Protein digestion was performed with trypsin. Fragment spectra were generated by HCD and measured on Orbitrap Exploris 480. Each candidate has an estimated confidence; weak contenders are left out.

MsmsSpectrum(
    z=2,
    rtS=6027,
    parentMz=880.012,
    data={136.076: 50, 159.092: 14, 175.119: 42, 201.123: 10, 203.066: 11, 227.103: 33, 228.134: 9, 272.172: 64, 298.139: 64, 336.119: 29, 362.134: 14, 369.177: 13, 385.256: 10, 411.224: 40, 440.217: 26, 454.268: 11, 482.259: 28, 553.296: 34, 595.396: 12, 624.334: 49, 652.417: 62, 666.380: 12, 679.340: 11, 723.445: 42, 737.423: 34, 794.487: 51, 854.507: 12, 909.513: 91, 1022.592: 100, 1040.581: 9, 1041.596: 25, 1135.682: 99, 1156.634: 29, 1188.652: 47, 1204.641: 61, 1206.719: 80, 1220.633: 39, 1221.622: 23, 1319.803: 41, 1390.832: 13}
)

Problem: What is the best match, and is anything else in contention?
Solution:
* AAPEALALIDAAGPILPR | confident

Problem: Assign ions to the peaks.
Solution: {"y10+": 1022.592, "y11+": 1135.682, "y9+": 909.513, "y12+": 1206.719, "int APE": 298.139, "y2+": 272.172, "y6+": 652.417, "y8+": 794.487, "b7+": 624.334, "y1+": 175.119, "y7+": 723.445, "y13+": 1319.803, "int PEAL": 411.224, "b6+": 553.296, "b8+": 737.423, "int PE": 227.103, "int PEALA": 482.259, "b5+": 440.217, "y14+": 1390.832, "b4+": 369.177, "y5+": 595.396, "y3+": 385.256}